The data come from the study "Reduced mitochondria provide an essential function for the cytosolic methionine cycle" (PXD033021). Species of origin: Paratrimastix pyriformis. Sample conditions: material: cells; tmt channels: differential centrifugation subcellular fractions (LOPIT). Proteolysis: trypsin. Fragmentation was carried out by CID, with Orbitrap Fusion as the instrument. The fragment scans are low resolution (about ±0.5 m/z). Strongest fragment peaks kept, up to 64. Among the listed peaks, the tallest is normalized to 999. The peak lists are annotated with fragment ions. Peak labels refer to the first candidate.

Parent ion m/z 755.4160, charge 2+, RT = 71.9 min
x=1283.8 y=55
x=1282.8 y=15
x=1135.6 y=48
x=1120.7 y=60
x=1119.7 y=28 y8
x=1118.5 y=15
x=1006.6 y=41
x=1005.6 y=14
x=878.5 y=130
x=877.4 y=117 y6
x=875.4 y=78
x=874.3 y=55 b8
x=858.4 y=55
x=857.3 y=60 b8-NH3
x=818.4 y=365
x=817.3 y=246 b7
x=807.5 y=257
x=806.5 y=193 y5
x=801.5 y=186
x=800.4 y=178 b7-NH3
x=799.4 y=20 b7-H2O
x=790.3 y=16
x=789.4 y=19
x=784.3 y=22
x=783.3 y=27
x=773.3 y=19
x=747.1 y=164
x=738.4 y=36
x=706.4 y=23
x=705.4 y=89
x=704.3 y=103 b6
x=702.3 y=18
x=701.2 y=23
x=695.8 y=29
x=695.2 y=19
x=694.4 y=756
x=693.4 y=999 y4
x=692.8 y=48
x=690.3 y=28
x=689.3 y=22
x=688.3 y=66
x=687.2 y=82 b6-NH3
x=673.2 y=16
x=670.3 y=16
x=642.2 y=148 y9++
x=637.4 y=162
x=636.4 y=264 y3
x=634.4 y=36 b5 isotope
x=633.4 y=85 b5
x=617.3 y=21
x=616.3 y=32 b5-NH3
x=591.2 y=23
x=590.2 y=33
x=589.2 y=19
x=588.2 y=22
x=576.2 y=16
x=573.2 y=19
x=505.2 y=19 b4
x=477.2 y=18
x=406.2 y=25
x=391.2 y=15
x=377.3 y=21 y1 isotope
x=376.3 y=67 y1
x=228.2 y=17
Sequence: VQYNQAIGPYK[TMT6plex]
Certainty: 99%
Competing matches: none in contention
Matched intensity: 47%; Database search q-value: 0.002; Order taken from the database: V1-Q2, P9-Y10